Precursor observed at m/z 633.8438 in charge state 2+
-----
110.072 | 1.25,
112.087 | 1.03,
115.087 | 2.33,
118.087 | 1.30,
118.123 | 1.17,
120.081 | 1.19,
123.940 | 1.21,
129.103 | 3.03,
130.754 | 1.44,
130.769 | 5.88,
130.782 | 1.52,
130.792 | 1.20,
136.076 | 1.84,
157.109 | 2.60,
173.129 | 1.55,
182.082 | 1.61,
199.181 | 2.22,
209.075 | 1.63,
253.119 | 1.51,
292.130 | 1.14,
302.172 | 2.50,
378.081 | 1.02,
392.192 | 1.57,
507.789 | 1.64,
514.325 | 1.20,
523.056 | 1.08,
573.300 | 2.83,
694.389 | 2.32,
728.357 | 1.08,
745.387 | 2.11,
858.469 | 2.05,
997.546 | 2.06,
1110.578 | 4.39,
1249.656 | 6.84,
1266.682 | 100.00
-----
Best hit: RTSVETALRAY
Estimated confidence: 0.90
Theoretical neutral mass: 1265.6728 Da; Error: +0.2 ppm; Matched intensity: 74%; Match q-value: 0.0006; Measured neutral mass: 1265.673 Da; Order not fixed by the main ion series: T2-E5, T6-A7
Explained peaks: 112.087: imm. R-NH3, 136.076: imm. Y, 182.082: y1, 253.119: y2, 392.192: y3-NH3, 507.789: b9 2+, 573.300: b5, 694.389: y6, 728.357: b7-NH3, 745.387: b7, 858.469: b8, 997.546: b9-NH3, 1110.578: y10, 1266.682: p

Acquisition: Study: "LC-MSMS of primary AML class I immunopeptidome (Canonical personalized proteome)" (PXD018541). Sample species: Homo sapiens. The study sought tumor-specific antigens for an anti-leukemia vaccine by deep profiling of MHC class I-presented peptides from primary acute myeloid leukemia samples of 19 patients. Immunopeptidomes were searched against personalized canonical proteomes derived from each patient's RNA sequencing. One patient sample was expanded as a xenograft tumor in immunodeficient mice. Which protease was used? None; the peptides were measured undigested. Data were collected on Q Exactive HF.